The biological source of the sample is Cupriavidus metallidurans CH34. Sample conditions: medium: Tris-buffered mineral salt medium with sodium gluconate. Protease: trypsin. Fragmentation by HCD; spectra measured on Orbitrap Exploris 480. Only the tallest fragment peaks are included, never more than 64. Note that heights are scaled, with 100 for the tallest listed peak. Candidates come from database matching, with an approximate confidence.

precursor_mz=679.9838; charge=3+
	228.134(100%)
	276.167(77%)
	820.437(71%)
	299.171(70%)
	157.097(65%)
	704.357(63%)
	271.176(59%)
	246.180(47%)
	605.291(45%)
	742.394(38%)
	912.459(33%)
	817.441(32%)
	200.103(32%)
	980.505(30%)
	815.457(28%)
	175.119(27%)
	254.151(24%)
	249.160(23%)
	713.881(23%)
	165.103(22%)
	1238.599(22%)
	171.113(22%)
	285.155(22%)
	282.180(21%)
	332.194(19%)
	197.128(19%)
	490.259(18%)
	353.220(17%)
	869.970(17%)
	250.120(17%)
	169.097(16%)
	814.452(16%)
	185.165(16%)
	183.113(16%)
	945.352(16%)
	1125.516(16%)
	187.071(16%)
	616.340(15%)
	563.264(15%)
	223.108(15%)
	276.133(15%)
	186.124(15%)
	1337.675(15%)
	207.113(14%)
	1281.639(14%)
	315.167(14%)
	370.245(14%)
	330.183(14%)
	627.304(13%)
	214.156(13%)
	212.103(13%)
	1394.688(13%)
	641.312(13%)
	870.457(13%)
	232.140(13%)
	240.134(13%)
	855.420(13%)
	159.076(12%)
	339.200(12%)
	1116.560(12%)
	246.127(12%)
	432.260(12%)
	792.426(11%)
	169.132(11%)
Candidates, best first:
- LNDDGSDGGGGIYIVDVDTR: highly likely
Modified residues: none | Formula: C84H132N24O35 | Theoretical neutral mass: 2036.9287 Da | Matched intensity: 28% | Bond coverage: 9 of 19 | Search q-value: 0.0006 | Protein match: YCII-related domain-containing protein (Rmet_4679, Q1LE85) | Organism: Cupriavidus metallidurans | Observed mass: 2036.930 Da | Order not fixed by the main ion series: L1-N2, D3-G11, V17-D18
Annotation:
	228.134(100%) "b2"
	276.167(77%) "y2"
	820.437(71%) "unknown"
	299.171(70%) "unknown"
	157.097(65%) "unknown"
	704.357(63%) "y6"
	271.176(59%) "unknown"
	246.180(47%) "unknown"
	605.291(45%) "y5"
	742.394(38%) "unknown"
	912.459(33%) "unknown"
	817.441(32%) "y7"
	200.103(32%) "unknown"
	980.505(30%) "y8"
	815.457(28%) "unknown"
	175.119(27%) "y1"
	254.151(24%) "unknown"
	249.160(23%) "unknown"
	713.881(23%) "unknown"
	165.103(22%) "unknown"
	1238.599(22%) "unknown"
	171.113(22%) "unknown"
	285.155(22%) "int. GGGI"
	282.180(21%) "unknown"
	332.194(19%) "unknown"
	197.128(19%) "unknown"
	490.259(18%) "y4"
	353.220(17%) "unknown"
	869.970(17%) "unknown"
	250.120(17%) "unknown"
	169.097(16%) "unknown"
	814.452(16%) "unknown"
	185.165(16%) "unknown"
	183.113(16%) "unknown"
	945.352(16%) "b11"
	1125.516(16%) "unknown"
	187.071(16%) "unknown"
	616.340(15%) "unknown"
	563.264(15%) "unknown"
	223.108(15%) "unknown"
	276.133(15%) "unknown"
	186.124(15%) "unknown"
	1337.675(15%) "unknown"
	207.113(14%) "unknown"
	1281.639(14%) "unknown"
	315.167(14%) "a3"
	370.245(14%) "unknown"
	330.183(14%) "unknown"
	627.304(13%) "unknown"
	214.156(13%) "unknown"
	212.103(13%) "unknown"
	1394.688(13%) "unknown"
	641.312(13%) "unknown"
	870.457(13%) "unknown"
	232.140(13%) "unknown"
	240.134(13%) "unknown"
	855.420(13%) "unknown"
	159.076(12%) "unknown"
	339.200(12%) "unknown"
	1116.560(12%) "unknown"
	246.127(12%) "unknown"
	432.260(12%) "unknown"
	792.426(11%) "unknown"
	169.132(11%) "unknown"